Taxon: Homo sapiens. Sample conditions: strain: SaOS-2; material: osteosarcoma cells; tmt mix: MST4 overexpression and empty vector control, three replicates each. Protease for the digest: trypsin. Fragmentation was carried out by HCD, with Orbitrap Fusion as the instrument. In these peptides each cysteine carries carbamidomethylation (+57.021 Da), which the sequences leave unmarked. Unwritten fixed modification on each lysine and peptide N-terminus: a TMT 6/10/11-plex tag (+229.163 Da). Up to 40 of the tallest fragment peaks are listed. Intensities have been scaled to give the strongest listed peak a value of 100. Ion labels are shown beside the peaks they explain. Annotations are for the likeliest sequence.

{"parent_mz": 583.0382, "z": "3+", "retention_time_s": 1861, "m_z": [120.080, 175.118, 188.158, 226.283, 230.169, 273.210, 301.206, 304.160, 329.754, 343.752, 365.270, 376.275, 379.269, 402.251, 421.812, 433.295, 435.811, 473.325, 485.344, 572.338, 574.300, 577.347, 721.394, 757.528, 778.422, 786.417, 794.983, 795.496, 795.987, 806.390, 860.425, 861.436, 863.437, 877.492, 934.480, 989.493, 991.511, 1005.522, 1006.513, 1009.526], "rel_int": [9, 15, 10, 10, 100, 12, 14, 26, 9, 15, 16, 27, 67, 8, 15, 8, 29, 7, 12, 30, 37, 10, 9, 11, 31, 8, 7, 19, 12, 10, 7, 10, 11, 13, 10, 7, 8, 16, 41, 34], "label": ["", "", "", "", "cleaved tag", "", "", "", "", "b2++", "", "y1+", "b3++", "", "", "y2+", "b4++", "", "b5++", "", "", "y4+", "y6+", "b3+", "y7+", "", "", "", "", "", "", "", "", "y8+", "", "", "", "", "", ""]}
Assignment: KVAIVGGSGSGK - 0.99
Precursor mass error: -2.5 ppm
Backbone bonds with an ion: 8 of 11